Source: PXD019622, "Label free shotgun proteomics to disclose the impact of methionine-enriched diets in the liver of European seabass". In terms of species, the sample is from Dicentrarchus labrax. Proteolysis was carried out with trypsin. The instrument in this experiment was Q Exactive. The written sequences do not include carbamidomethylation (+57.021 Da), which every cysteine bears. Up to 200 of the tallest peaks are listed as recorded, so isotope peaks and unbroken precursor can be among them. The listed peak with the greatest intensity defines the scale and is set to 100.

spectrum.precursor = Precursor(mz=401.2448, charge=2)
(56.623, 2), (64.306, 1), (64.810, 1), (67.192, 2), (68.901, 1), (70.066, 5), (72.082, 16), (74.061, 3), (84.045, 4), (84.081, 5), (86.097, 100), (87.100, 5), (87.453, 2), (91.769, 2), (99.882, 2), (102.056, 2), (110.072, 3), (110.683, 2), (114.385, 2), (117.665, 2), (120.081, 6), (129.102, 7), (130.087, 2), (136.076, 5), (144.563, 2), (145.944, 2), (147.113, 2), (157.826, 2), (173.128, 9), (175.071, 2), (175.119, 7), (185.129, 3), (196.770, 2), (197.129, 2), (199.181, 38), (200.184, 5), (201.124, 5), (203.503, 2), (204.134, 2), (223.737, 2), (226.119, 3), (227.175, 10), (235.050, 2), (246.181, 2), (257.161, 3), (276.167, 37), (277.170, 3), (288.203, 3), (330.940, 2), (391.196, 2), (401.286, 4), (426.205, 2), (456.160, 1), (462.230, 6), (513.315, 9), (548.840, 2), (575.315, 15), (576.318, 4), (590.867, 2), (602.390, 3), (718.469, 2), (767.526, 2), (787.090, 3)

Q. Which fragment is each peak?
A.
175.12 y1
276.17 y2
391.20 y3
462.23 y4
575.32 y5
227.18 b2
199.18 a2
185.13 IA internal
74.06 Imm-T
86.10 Imm-L/I
87.10 Imm-L/I 13C
200.18 a2 13C
277.17 y2 13C
576.32 y5 13C

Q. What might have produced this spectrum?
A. LIIADTR
Match probability: 95%
Could also be: none found

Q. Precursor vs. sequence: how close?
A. m/z (calc) = 401.2451; error = -0.7 ppm.

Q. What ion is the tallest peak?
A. That peak, m/z 86.097, is Imm-L/I: the immonium ion of leucine or isoleucine.

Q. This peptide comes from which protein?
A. E1 ubiquitin-activating enzyme (A0A8C4HKC1), residues 212 to 218 (other genes whose proteins hold it: 8).

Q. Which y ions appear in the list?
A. y1, y2, y3, y4 and y5.